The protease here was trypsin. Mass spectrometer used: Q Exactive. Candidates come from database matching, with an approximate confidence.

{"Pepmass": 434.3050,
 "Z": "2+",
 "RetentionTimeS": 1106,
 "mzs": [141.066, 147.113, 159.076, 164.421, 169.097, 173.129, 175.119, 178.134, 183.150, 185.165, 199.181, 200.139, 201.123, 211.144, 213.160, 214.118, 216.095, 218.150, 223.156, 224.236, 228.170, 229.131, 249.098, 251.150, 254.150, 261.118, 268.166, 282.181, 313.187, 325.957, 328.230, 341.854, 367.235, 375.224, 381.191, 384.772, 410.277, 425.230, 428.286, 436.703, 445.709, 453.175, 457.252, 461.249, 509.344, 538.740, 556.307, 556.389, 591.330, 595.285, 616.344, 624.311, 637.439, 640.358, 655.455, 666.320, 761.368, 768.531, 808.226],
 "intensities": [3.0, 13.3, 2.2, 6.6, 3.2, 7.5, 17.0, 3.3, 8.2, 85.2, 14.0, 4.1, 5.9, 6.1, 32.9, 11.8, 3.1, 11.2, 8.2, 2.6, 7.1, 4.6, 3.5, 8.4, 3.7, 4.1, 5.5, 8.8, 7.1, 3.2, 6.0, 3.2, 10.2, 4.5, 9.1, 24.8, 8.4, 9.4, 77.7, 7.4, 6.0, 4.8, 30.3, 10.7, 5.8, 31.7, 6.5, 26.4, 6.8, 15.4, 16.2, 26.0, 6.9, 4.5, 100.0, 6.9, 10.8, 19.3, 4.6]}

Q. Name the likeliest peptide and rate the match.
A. VIVKPIAK
Confidence in the match: 99%
Other contenders: none in contention

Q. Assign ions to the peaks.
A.
ion	m/z
y1	147.113
internal PI-28	183.150
a2	185.165
y2-18	200.139
y2-17	201.123
internal PI	211.144
b2	213.160
y2	218.150
internal VK	228.170
internal PIA	282.181
y6^2+	328.230
y7^2+	384.772
y4-18	410.277
y4	428.286
y5	556.389
y6	655.455
y7	768.531

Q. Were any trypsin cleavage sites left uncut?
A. No missed sites.

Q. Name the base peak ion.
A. The peak at m/z 655.455 is y6: the last 6 residues (VKPIAK), charge 1+.

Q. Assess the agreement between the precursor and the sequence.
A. +0.1 ppm, based on a calculated m/z of 434.3049.